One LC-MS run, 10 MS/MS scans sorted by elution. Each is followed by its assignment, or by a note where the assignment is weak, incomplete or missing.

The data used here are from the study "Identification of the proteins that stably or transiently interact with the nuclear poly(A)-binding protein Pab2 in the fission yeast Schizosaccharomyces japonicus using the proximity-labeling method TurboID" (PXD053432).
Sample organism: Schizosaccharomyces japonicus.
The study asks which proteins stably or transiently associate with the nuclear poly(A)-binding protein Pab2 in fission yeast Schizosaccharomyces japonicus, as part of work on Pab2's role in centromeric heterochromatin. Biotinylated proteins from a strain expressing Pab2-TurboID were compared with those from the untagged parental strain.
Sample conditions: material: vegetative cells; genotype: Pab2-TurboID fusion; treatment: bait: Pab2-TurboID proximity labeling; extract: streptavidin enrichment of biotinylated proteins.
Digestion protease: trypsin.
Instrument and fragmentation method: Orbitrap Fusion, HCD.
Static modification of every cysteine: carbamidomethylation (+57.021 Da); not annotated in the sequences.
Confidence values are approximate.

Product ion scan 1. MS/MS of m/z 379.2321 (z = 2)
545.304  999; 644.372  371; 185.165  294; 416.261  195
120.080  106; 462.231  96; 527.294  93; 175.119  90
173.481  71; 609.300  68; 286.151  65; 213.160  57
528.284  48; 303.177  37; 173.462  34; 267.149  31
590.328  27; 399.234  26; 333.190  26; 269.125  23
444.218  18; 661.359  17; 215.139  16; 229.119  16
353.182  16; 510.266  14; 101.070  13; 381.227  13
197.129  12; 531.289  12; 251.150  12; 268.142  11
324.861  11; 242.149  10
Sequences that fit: not identified

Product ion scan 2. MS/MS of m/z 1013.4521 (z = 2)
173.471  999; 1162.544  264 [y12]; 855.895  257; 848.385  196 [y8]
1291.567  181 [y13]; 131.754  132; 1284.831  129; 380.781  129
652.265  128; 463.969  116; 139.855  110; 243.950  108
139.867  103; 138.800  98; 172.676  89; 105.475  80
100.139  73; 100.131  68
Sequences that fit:
- GMGSIAAM[+15.9949]EGTGVNENASTGR [outside chance]
- GM[+15.9949]GSIAAMEGTGVNENASTGR [outside chance]

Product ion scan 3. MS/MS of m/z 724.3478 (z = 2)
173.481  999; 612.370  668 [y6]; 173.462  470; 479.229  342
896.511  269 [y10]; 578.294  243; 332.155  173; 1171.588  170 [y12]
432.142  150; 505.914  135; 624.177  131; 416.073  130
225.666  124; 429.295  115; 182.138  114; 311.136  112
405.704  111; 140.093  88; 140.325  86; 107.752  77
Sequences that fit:
- FEDCGGGIPSPAIK [uncertain]

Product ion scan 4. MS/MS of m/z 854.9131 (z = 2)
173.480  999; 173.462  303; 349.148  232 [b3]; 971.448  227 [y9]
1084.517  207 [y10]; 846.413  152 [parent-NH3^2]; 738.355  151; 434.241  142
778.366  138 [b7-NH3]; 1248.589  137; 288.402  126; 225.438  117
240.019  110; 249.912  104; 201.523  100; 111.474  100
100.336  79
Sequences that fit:
- FSNIYLGHSVEDAEK [uncertain]

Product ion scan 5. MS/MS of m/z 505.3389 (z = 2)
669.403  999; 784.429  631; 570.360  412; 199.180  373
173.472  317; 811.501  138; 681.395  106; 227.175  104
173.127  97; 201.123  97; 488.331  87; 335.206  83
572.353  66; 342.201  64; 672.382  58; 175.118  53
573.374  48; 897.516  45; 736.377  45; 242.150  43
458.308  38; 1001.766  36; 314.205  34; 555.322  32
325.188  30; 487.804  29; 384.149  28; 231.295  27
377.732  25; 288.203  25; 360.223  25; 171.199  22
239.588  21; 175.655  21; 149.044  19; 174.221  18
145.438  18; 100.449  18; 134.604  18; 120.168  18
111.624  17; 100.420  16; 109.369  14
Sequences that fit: no peptide assigned

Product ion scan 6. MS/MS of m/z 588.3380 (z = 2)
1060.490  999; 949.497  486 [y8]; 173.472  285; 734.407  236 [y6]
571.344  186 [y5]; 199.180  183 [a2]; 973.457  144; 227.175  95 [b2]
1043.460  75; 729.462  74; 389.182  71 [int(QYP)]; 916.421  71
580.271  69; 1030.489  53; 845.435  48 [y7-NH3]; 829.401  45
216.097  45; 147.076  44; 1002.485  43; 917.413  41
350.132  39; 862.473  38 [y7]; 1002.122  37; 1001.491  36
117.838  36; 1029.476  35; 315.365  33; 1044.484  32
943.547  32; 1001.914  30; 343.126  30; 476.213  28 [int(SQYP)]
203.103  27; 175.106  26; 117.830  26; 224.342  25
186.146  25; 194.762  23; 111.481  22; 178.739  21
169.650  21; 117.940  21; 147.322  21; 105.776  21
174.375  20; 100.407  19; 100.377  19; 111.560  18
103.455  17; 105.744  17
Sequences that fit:
- LLSQYPDVLK [favoured]

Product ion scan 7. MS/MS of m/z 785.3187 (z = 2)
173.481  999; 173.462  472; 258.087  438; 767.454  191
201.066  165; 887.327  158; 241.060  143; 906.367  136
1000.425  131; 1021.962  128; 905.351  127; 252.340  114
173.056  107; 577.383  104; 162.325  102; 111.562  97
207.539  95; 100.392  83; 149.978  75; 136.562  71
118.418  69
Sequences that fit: unassigned

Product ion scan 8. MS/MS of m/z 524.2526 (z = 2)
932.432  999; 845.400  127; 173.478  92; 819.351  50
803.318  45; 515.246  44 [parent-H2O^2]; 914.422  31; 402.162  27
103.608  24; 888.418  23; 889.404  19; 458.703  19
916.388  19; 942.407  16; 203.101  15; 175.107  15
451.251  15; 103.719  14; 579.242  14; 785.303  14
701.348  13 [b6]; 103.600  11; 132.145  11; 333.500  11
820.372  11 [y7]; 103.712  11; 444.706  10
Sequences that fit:
- RADLMNGDR [uncertain]

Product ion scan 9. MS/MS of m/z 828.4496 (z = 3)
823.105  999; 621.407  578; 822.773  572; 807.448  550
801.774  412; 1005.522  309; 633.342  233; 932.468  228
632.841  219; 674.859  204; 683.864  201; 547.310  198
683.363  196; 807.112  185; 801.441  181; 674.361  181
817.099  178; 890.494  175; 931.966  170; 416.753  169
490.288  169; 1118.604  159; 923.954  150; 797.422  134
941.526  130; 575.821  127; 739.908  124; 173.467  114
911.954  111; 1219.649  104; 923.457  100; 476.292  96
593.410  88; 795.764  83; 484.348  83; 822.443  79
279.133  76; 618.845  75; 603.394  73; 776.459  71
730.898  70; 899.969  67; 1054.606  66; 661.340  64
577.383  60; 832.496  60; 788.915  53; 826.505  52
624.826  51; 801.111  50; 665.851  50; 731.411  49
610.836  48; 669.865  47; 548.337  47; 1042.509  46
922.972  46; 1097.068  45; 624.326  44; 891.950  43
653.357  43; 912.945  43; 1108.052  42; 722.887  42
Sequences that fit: no reliable match

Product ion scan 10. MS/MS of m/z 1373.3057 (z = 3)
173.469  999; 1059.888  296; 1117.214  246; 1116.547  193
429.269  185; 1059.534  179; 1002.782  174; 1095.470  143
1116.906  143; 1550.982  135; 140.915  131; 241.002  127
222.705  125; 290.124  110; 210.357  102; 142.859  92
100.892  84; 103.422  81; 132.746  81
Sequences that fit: not identified